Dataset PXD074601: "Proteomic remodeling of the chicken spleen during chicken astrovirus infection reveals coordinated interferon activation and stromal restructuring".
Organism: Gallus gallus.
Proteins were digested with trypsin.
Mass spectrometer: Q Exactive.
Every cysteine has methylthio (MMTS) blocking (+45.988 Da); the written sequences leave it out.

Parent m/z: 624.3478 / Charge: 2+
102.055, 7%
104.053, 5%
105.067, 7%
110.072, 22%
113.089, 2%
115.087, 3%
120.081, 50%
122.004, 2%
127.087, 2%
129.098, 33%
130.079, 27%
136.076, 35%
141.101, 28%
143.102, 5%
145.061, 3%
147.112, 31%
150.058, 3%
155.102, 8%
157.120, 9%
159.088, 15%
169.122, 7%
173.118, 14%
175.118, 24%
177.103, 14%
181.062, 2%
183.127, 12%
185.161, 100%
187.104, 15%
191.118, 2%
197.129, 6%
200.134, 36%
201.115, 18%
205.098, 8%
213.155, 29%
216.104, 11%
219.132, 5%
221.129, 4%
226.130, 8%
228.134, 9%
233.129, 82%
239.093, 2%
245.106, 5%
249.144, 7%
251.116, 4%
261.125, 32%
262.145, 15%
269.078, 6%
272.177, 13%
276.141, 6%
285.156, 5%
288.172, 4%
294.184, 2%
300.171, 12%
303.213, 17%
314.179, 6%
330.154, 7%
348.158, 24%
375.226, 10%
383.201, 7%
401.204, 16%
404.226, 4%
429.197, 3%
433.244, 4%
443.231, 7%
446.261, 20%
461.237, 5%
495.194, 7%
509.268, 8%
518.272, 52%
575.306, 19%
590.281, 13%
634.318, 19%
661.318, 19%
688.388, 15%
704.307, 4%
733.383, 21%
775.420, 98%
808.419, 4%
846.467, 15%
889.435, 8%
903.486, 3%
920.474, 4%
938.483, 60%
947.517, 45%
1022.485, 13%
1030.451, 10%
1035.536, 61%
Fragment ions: 147.112 (y1 +K); 375.226 (y3 +LD); 446.261 (y4 +A); 575.306 (y5 +E); 688.388 (y6 +I); 775.420 (y7 +S); 938.483 (y8 +Y); 1035.536 (y9 +P); 518.272 (y9++); 920.474 (y8-H2O); 509.268 (y9-H2O++); 348.158 (internal PYS); 401.204 (internal SIEA); 429.197 (internal EALD); 461.237 (internal PYSI); 590.281 (internal PYSIE); 661.318 (internal PYSIEA); 102.055 (Imm-E); 136.076 (Imm-Y)
Candidates:
  IVPYSIEALDK, almost certain
Modified residues: none | Formula: C58H94N12O18 | Calculated monoisotopic mass: 1246.6809 Da | Mass error: +0.1 ppm | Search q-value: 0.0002 | Protein: Phosphoinositide 3-kinase adapter protein 1 (PIK3AP1, Q9DDT2) | Organism: Gallus gallus | Observed mass: 1246.681 Da | Order not fixed by the main ion series: I1-V2, L9-D10